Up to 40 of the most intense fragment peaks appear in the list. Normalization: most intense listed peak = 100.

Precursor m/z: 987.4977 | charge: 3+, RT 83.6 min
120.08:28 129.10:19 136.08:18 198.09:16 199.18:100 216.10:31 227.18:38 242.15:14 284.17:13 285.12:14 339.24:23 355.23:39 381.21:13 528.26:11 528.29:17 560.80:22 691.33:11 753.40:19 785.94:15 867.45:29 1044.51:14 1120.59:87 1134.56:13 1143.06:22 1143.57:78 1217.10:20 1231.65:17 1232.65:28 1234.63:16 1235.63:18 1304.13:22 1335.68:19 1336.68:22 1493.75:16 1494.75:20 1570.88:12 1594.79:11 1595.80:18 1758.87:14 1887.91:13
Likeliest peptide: LIQSSFPTSIEYTSATNPGVNGPAPFHK
Confidence in the match: probable, 90%
Not ruled out: nothing close
Mods: none
Mass error: -0.1 ppm
Share of listed intensity explained: 71%
Bonds covered: 12 of 27
Observed mass: 2959.471 Da
Stretches of unproven order: S4-F6, P7-Y12, S14-A15, P18-V20, G22-A24, P25-F26, H27-K28
Matched peaks:
y2+ 284.17
y4+ 528.29
y7+ 753.40
y8+ 867.45
y11+ 1120.59
y11++ 560.80
y12+ 1234.63
y13+ 1335.68
y15+ 1493.75
y16+ 1594.79
y22++ 1143.06
b2+ 227.18
b3+ 355.23
y1-H2O+ 129.10
y22-NH3++ 1134.56
a2+ 199.18
int QS-H2O 198.09
int QS 216.10
int IQ 242.15
int PTSIE 528.26
int PTSIEY 691.33
F immonium 120.08
Y immonium 136.08
y12+ isotope 1235.63
y13+ isotope 1336.68
y15+ isotope 1494.75
y16+ isotope 1595.80

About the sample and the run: Species of origin: Phaffia rhodozyma. Sample conditions: strain: CBS 6938; genotype: wild type; material: cells; time: 12 h culture; extract: K-ε-GG ubiquitin remnant peptide enrichment. Cleaved with trypsin. Note that the data were acquired on Q Exactive HF-X with HCD fragmentation.